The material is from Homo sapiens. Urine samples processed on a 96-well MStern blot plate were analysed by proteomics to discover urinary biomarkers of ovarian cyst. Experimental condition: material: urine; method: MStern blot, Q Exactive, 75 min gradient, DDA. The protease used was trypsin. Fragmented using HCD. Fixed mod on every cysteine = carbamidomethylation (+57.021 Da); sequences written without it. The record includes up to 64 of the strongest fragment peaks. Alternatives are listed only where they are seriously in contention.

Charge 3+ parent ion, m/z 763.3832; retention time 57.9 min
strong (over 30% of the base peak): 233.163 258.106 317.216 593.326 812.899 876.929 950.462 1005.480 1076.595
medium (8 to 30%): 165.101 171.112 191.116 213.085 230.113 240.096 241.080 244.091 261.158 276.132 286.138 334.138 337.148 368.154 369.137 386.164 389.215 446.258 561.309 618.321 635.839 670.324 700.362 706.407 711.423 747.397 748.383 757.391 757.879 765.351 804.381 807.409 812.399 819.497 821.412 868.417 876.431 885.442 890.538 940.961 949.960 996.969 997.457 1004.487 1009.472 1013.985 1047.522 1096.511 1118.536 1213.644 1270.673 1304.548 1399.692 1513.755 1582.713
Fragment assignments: 317.216: y3 +GIK; 446.258: y4 +E; 593.326: y5 +F; 706.407: y6 +L; 819.497: y7 +L; 890.538: y8 +A; 1076.595: y10 +GE; 1213.644: y11 +H; 1270.673: y12 +G; 635.839: y12++; 700.362: y13++ +E; 1513.755: y14 +N; 757.391: y14++; 821.412: y15++ +Q; 885.442: y16++ +Q; 949.960: y17++ +E; 1013.985: y18++ +Q; 261.158: b2 +LF; 389.215: b3 +Q; 748.383: y14-H2O++; 812.399: y15-H2O++; 812.899: y15-NH3++; 876.431: y16-H2O++; 876.929: y16-NH3++; 940.961: y17-H2O++; 233.163: a2; 171.112: int(GI); 230.113: int(QE-CO); 240.096: int(QE-H2O); 244.091: int(NE); 258.106: int(QE); 276.132: int(FQ); 334.138: int(FEG); 368.154: int(QEQ-H2O); 386.164: int(QEQ); 950.462: y17++ M+1
Putative peptide: LFQEQQNEGHGEALLFEGIK with an M+1 precursor
Certainty: probable
PTMs: none
Formula: C102H155N27O33
Intensity explained: 69%
Source protein: Protein-arginine deiminase type-4 (PADI4, Q9UM07)
Protein positions: 500-519
Protein's organism: Homo sapiens
Neutral mass: 2287.128 Da (M+1 peak)